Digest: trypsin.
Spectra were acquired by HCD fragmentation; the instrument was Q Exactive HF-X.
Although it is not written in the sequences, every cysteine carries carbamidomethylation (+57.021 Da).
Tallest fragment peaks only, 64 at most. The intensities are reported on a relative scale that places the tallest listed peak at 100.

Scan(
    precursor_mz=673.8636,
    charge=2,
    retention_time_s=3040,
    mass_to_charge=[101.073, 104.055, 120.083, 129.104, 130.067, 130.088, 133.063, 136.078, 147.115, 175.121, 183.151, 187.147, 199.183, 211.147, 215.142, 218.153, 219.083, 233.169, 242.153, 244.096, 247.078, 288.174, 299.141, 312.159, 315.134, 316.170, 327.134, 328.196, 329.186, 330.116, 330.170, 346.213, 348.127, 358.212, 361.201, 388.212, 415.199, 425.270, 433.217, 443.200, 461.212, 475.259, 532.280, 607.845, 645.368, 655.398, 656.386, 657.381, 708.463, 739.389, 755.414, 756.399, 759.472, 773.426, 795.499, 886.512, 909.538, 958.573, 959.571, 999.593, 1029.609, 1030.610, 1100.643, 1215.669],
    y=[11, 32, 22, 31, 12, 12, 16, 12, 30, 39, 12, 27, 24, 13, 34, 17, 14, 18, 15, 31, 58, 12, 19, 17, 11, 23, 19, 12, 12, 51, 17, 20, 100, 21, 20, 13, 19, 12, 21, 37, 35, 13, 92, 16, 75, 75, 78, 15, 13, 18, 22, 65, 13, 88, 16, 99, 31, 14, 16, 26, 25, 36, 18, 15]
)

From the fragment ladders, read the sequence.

For the precursor at m/z 673.8636 in charge state 2+, the neutral mass is 1345.713 Da.

Starting from water plus a proton (19.018), the y series reads from the C-terminus:
y1 147.115: +128.097 = K
y2 218.153: +71.038 = A
y3 346.213: +128.060 = Q
y4 475.259: +129.046 = E
y5 532.280: +57.021 = G
y6 645.368: +113.088 = L/I
y7 773.426: +128.058 = Q
y8 886.512: +113.086 = L/I
y9 999.593: +113.081 = L/I
y10 1100.643: +101.050 = T
y11 1215.669: +115.026 = D
What remains between the final y ion and the whole peptide (MH+)? 131.05 = M

Beginning at a proton (1.007), read the b ions from the N-terminus:
b2 247.078: +246.071 = maybe D + M; order not shown
b3 348.127: +101.049 = T
b4 461.212: +113.085 = L/I

For the matched peptide, MDTLIQLGEQAK, the calculated mass is 1345.691 Da. The mass differences alone cannot distinguish L from I.

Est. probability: 0.99
Marked peaks:
101.07,immonium Q
104.06,immonium M
129.10,y1-H2O
130.09,y1-NH3
147.12,y1
187.15,int. TL-CO
215.14,int. TL
218.15,y2
219.08,a2
242.15,int. IQ
247.08,b2
312.16,int. DTL-H2O
315.13,int. GEQ
329.19,y3-NH3
330.12,b3-H2O
330.17,int. DTL
346.21,y3
348.13,b3
433.22,a4
443.20,b4-H2O
461.21,b4
475.26,y4
532.28,y5
645.37,y6
755.41,y7-H2O
756.40,y7-NH3
773.43,y7
886.51,y8
999.59,y9
1100.64,y10
1215.67,y11